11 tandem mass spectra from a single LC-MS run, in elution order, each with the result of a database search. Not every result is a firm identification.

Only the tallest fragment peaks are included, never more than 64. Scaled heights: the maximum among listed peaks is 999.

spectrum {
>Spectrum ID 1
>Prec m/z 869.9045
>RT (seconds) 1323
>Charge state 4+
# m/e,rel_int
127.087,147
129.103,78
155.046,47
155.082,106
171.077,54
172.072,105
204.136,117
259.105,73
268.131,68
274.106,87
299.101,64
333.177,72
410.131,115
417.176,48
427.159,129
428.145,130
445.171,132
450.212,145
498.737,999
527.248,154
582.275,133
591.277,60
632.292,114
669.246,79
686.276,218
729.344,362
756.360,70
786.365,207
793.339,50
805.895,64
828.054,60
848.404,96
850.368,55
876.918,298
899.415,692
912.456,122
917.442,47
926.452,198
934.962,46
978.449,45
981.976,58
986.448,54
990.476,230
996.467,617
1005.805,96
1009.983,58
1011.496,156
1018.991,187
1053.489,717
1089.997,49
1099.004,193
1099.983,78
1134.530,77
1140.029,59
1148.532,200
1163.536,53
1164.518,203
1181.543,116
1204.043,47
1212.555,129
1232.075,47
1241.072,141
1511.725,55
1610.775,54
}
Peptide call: GNSGEP(+15.99)GAP(+15.99)GNKGDTGAKGETGPAGVQGPP(+15.99)GPP(+15.99)GEEGK (less likely)
Annotation: 127.087 [internal GP-CO] | 129.103 [y1-H2O] | 155.046 [b2-NH3] | 155.082 [internal GP] | 171.077 [internal P(+15.99)G] | 172.072 [b2] | 204.136 [y2] | 259.105 [b3] | 268.131 [internal GPP(+15.99)] | 274.106 [internal SGE] | 299.101 [b4-NH3] | 333.177 [y3] | 417.176 [a5] | 427.159 [b5-H2O] | 428.145 [b5-NH3] | 445.171 [b5] | 450.212 [y9++] | 498.737 [y10++] | 527.248 [y11++] | 582.275 [y12-H2O++] | 591.277 [y12++] | 632.292 [y6] | 669.246 [b8-NH3] | 686.276 [b8] | 729.344 [y7] | 786.365 [y8] | 899.415 [y9] | 978.449 [y10-H2O] | 986.448 [b22++] | 996.467 [y10] | 1005.805 [b34+++] | 1053.489 [y11] | 1089.997 [b25-H2O++] | 1099.004 [b25++] | 1140.029 [b26-NH3++] | 1148.532 [b26++] | 1163.536 [y12-H2O] | 1164.518 [y12-NH3] | 1181.543 [y12] | 1204.043 [b27-NH3++] | 1212.555 [b27++] | 1232.075 [b28-H2O++] | 1241.072 [b28++]

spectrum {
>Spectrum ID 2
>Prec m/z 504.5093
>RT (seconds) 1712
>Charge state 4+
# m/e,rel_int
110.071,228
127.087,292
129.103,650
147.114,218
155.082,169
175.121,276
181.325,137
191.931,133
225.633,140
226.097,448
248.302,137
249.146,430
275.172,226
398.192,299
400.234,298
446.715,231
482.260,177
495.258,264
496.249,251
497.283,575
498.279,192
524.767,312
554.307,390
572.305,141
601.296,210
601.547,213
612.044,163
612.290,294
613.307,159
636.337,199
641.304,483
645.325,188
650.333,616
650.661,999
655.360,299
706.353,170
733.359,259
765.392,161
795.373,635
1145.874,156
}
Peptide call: (+26.02)-TGNRGEPGPVGPAGSTGPAGPR (less likely)
Annotation: 175.121 [y1] | 249.146 [y5++] | 398.192 [b8++] | 400.234 [y4] | 446.715 [b9++] | 496.249 [b10++] | 497.283 [y5] | 524.767 [b11++] | 554.307 [y6] | 613.307 [a6] | 641.304 [b6] | 655.360 [y7] | 795.373 [b8]

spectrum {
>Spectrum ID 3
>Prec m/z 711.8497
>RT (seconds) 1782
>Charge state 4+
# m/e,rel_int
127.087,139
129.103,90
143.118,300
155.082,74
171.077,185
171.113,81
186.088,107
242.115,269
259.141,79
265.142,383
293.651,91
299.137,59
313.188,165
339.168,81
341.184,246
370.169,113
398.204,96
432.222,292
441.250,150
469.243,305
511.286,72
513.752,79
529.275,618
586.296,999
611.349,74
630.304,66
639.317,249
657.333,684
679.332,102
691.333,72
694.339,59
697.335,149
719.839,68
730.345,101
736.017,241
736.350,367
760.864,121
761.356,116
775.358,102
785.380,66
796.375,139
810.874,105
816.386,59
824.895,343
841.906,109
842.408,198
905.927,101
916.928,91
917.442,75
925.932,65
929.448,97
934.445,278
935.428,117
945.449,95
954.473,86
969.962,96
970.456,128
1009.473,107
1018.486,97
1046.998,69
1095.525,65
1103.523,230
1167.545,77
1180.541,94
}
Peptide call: GIP(+15.99)GAVGAP(+15.99)GPAGGAGERGEAGP(+15.99)AGQAGPP(+15.99)GSR (more likely than not)
Annotation: 127.087 [internal GP-CO] | 143.118 [a2] | 155.082 [internal GP] | 171.077 [internal P(+15.99)G] | 171.113 [b2] | 186.088 [internal GQ] | 242.115 [internal P(+15.99)GA] | 265.142 [y5++] | 293.651 [y6++] | 299.137 [internal GAP(+15.99)G] | 313.188 [a4] | 339.168 [internal AP(+15.99)GP] | 341.184 [b4] | 398.204 [internal P(+15.99)GAVG] | 432.222 [y4] | 469.243 [internal P(+15.99)GAVGA] | 511.286 [b6] | 513.752 [y11++] | 529.275 [y5] | 586.296 [y6] | 639.317 [y7-H2O] | 657.333 [y7] | 679.332 [y23+++] | 736.017 [y25+++] | 736.350 [y25+++ isotope] | 841.906 [y18++] | 842.408 [y9] | 905.927 [y20++] | 925.932 [y21-NH3++] | 934.445 [y21++] | 969.962 [y22++] | 970.456 [y22++ isotope] | 1009.473 [y11-NH3] | 1018.486 [y23++] | 1046.998 [y24++] | 1103.523 [y25++] | 1167.545 [y27++]

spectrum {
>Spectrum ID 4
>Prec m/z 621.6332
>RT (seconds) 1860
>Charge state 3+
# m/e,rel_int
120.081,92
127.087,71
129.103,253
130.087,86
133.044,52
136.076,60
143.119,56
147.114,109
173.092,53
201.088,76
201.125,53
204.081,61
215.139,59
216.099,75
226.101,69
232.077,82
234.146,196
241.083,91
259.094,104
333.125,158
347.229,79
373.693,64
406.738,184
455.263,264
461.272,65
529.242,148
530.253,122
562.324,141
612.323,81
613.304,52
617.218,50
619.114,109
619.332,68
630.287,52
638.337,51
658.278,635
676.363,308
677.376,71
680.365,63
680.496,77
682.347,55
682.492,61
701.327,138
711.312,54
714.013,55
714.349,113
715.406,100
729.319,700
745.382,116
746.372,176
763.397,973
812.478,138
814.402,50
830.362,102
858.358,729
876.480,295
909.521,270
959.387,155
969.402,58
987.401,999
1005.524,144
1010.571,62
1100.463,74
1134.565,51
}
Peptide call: RQS(+27.99)EEAEELSNTNLSK (highly likely)
Formula: C74H123N23O33
Annotation: 129.103 [y1-H2O] | 130.087 [y1-NH3] | 147.114 [y1] | 173.092 [internal EA-CO] | 201.088 [internal EA] | 201.125 [internal LS] | 216.099 [internal NT] | 234.146 [y2] | 241.083 [internal EE-H2O] | 259.094 [internal EE] | 347.229 [y3] | 373.693 [y7-NH3++] | 461.272 [y4] | 529.242 [b4] | 562.324 [y5] | 630.287 [a5] | 658.278 [b5] | 676.363 [y6] | 701.327 [a6] | 711.312 [b6-H2O] | 729.319 [b6] | 745.382 [y7-H2O] | 746.372 [y7-NH3] | 763.397 [y7] | 830.362 [a7] | 858.358 [b7] | 876.480 [y8] | 969.402 [b8-H2O] | 987.401 [b8] | 1005.524 [y9] | 1134.565 [y10]

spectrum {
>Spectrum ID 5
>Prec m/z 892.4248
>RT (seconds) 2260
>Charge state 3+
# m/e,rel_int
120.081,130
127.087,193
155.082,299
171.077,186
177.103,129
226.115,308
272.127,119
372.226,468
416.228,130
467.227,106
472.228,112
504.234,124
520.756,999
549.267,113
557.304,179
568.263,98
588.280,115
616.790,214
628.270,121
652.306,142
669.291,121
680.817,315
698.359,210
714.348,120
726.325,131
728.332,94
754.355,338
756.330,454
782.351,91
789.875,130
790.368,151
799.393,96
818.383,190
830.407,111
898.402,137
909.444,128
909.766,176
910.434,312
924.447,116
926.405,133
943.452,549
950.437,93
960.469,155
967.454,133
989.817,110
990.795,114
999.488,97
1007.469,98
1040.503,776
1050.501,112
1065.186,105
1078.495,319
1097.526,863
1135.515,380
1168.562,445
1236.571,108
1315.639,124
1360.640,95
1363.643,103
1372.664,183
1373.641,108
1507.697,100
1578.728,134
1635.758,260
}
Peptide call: GAP(+15.99)GDRGEPGPAGPAGFAGPP(+15.99)GTDGQPGAK (less likely)
Annotation: 120.081 [Imm-F] | 127.087 [internal PG-CO] | 155.082 [internal PG] | 171.077 [internal P(+15.99)G] | 272.127 [internal P(+15.99)GT] | 372.226 [y4] | 472.228 [y10++] | 504.234 [b11++] | 520.756 [y11++] | 549.267 [y12++] | 557.304 [y6] | 568.263 [b13++] | 616.790 [b14++] | 628.270 [internal P(+15.99)GDRGE] | 652.306 [b15++] | 680.817 [b16++] | 728.332 [a8] | 754.355 [b17++] | 756.330 [b8] | 789.875 [b18++] | 799.393 [y18++] | 818.383 [b19++] | 830.407 [y9] | 943.452 [y10] | 960.469 [y22++] | 1007.469 [b11] | 1040.503 [y11] | 1050.501 [a12] | 1078.495 [b12] | 1097.526 [y12] | 1135.515 [b13] | 1168.562 [y13] | 1315.639 [y14] | 1360.640 [b16] | 1372.664 [y15] | 1507.697 [b17] | 1578.728 [b18] | 1635.758 [b19]

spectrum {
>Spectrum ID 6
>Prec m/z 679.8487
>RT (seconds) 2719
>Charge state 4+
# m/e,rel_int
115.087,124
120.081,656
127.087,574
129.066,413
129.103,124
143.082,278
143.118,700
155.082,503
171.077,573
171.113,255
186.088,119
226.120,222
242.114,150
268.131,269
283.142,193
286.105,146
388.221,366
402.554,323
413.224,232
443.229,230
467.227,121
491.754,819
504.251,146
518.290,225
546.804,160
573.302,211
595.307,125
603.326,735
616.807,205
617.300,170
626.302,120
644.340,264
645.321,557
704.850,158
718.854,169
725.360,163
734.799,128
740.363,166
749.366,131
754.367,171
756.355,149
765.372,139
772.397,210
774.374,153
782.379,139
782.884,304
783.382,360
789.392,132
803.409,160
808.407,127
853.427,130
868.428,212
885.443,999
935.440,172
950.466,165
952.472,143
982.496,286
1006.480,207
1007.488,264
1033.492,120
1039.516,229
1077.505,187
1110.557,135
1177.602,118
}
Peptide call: GIPGERGEVGPAGPQGFAGPP(+15.99)GAAGQP(+15.99)GAK (about even)
Annotation: 120.081 [Imm-F] | 129.103 [y1-H2O] | 143.118 [a2] | 171.113 [b2] | 226.120 [internal GPA] | 242.114 [internal P(+15.99)GA] | 268.131 [internal GPP(+15.99)] | 283.142 [internal GPQ] | 388.221 [y4] | 443.229 [y10++] | 467.227 [internal PP(+15.99)GAAG] | 491.754 [y11++] | 573.302 [y6] | 644.340 [y7] | 772.397 [y9] | 868.428 [y10-NH3] | 885.443 [y10] | 982.496 [y11] | 1039.516 [y12] | 1110.557 [y13] | 1177.602 [b13]

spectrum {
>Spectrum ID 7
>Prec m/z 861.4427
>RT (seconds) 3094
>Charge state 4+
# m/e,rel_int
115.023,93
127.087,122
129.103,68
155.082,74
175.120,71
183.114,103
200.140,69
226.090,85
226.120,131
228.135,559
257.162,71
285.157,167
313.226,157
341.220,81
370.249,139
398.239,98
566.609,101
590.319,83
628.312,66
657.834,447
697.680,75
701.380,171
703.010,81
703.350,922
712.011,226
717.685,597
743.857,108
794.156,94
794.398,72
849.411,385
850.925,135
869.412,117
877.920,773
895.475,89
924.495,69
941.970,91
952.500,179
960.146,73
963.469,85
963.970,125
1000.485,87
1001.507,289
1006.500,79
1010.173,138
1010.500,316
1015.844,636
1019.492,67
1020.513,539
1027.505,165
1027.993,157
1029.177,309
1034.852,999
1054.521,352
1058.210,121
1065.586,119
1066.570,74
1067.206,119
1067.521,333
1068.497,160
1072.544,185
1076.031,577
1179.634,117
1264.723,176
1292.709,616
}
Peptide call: AGVIGPAGNRGATGLPGAK(+43.01)GPNGDTGRP(+15.99)GEPGLMGAR (about even)
Annotation: 127.087 [internal GP-CO] | 155.082 [internal GP] | 175.120 [y1] | 200.140 [a3] | 226.120 [internal GPA] | 228.135 [b3] | 313.226 [a4] | 341.220 [b4] | 370.249 [a5] | 398.239 [b5] | 566.609 [y17+++] | 590.319 [b14++] | 657.834 [y13++] | 701.380 [y7] | 717.685 [y22+++] | 743.857 [y15++] | 849.411 [y17++] | 869.412 [y18-NH3++] | 877.920 [y18++] | 963.469 [y19++] | 963.970 [y19++ isotope] | 1000.485 [y10] | 1015.844 [y32+++] | 1027.505 [y21++] | 1034.852 [y33+++] | 1067.521 [y22-NH3++] | 1072.544 [y34+++] | 1076.031 [y22++] | 1179.634 [b14] | 1264.723 [a15] | 1292.709 [b15]

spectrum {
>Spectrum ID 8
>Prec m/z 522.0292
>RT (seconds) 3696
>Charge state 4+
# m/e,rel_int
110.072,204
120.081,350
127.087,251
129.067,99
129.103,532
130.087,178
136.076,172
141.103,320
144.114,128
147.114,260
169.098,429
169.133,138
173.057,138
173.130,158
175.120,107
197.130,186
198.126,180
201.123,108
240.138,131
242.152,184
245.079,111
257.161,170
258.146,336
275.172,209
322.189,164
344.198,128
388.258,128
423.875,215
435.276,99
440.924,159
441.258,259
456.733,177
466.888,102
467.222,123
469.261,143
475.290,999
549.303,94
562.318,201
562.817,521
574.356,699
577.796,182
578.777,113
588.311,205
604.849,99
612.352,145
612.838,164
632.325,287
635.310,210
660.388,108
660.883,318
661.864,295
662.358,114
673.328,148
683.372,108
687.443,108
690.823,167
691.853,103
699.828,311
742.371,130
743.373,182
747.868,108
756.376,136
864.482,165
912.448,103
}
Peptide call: (+26.02)-AAEDRSKQLEDELVSLQK (highly likely)
Protein match: Tropomyosin alpha-1 chain isoform X1 (TPM1, A0A6J0SVJ1)
Annotation: 129.103 [y1-H2O] | 130.087 [y1-NH3] | 141.103 [a2] | 147.114 [y1] | 169.098 [b2] | 173.130 [internal SL-CO] | 201.123 [internal SL] | 242.152 [internal QL] | 245.079 [internal ED] | 257.161 [y2-H2O] | 258.146 [y2-NH3] | 275.172 [y2] | 388.258 [y3] | 423.875 [b11+++] | 456.733 [b8++] | 466.888 [b12+++] | 467.222 [b12+++ isotope] | 475.290 [y4] | 574.356 [y5] | 577.796 [b10++] | 635.310 [b11++] | 687.443 [y6] | 690.823 [b12-H2O++] | 699.828 [b12++] | 747.868 [b13-NH3++] | 756.376 [b13++] | 912.448 [b8]

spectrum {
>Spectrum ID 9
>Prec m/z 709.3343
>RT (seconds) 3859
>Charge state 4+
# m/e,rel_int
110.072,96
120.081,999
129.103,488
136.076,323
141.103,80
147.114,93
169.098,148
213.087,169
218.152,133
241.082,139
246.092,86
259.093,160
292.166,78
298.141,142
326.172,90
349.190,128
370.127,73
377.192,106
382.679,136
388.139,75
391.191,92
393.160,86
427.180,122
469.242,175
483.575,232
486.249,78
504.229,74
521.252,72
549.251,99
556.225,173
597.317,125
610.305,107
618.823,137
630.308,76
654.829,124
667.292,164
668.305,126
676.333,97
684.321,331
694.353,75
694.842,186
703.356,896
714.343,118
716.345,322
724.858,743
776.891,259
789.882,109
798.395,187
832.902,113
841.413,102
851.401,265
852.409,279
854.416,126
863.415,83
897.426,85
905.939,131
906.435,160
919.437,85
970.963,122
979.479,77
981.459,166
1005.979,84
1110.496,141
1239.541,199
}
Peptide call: YKMNFPAEEEFPDLTK(+43.01)HNNHMAK (about even)
Annotation: 110.072 [Imm-H] | 120.081 [Imm-F] | 129.103 [y1-H2O] | 136.076 [Imm-Y] | 141.103 [internal PA-CO] | 147.114 [y1] | 169.098 [internal PA] | 213.087 [internal PD] | 218.152 [y2] | 241.082 [internal EE-H2O] | 246.092 [internal MN] | 259.093 [internal EE] | 292.166 [b2] | 298.141 [internal PAE] | 326.172 [internal PDL] | 349.190 [y3] | 370.127 [internal EEE-H2O] | 382.679 [b6-NH3++] | 388.139 [internal EEE] | 391.191 [b6++] | 393.160 [internal MNF] | 483.575 [y12+++] | 486.249 [y4] | 556.225 [internal PAEEE] | 610.305 [y10-NH3++] | 618.823 [y10++] | 667.292 [b5-NH3] | 676.333 [y11++] | 684.321 [b5] | 714.343 [y6] | 716.345 [y12-NH3++] | 724.858 [y12++] | 789.882 [y13-NH3++] | 798.395 [y13++] | 851.401 [y7] | 852.409 [b7] | 854.416 [y14-NH3++] | 981.459 [b8] | 1110.496 [b9] | 1239.541 [b10]

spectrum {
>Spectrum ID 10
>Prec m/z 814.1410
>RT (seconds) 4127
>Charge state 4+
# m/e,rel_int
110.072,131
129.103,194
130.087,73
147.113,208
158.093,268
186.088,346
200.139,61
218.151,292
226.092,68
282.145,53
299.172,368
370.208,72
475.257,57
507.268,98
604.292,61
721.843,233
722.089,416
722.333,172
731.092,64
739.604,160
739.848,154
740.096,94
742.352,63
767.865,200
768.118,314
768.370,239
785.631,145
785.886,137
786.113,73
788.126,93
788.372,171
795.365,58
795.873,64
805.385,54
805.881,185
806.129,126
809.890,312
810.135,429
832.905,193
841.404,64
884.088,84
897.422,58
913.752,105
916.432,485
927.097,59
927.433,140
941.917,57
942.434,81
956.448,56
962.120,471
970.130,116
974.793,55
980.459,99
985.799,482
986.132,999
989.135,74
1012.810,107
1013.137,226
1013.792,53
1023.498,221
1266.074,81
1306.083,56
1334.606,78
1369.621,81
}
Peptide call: NALAHGLQSARHDCDLLREQYEEEQEAK (highly likely)
Formula: C135H213N43O49S
Annotation: 110.072 [Imm-H] | 129.103 [y1-H2O] | 130.087 [y1-NH3] | 147.113 [y1] | 158.093 [a2] | 186.088 [b2] | 200.139 [y2-H2O] | 218.151 [y2] | 282.145 [b3-NH3] | 299.172 [b3] | 370.208 [b4] | 475.257 [y4] | 507.268 [b5] | 604.292 [y5] | 739.604 [y25++++] | 739.848 [y25++++ isotope] | 740.096 [y25++++ 2nd isotope] | 767.865 [y12-NH3++] | 768.370 [y12-NH3++ isotope] | 785.631 [y27++++] | 785.886 [y27++++ isotope] | 795.365 [b15++] | 795.873 [b15++ isotope] | 809.890 [precursor-NH3++++] | 810.135 [precursor-NH3++++ isotope] | 832.905 [y13++] | 884.088 [b23+++] | 897.422 [y22+++] | 916.432 [y23+++] | 927.097 [b24+++] | 927.433 [b24+++ isotope] | 941.917 [y15++] | 962.120 [y24+++] | 985.799 [y25+++] | 986.132 [y25+++ isotope] | 1012.810 [b26+++] | 1013.137 [b26+++ isotope] | 1023.498 [y26+++]

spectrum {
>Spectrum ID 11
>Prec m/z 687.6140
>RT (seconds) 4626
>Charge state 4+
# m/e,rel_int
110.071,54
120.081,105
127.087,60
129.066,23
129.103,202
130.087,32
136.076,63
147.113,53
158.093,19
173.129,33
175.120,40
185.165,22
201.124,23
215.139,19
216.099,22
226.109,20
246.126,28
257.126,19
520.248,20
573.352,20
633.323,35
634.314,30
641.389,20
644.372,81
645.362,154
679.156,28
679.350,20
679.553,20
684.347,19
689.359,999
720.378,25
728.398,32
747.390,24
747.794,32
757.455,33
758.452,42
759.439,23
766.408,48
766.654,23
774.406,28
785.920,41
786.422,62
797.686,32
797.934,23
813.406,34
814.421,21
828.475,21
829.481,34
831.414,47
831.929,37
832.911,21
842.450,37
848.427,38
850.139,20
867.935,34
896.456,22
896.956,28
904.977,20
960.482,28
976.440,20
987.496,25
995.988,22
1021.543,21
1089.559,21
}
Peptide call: KDFEISQLQSKIEDEQALGAQLQ(+0.98)K (less likely); else KDFEISQLQSKIEDEQALGAQ(+0.98)LQK (less likely); else KDFEISQLQSKIEDEQALGAQLQK selected as M+1 (less likely); else KDFEISQLQSKIEDEQ(+0.98)ALGAQLQK (less likely)
Annotation under the best match: 120.081 [Imm-F] | 129.103 [y1-H2O] | 130.087 [y1-NH3] | 147.113 [y1] | 520.248 [b4] | 633.323 [b5] | 645.362 [y6] | 758.452 [y7] | 786.422 [y14++] | 829.481 [y8] | 831.414 [b14++] | 848.427 [b7] | 1089.559 [b9]

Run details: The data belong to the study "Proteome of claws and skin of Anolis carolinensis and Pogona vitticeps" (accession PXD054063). Species listed for the study: Anolis carolinensis and Pogona vitticeps. Experimental condition: material: back skin. The digestion used trypsin. Spectra from Orbitrap Exploris 480, fragmentation method HCD.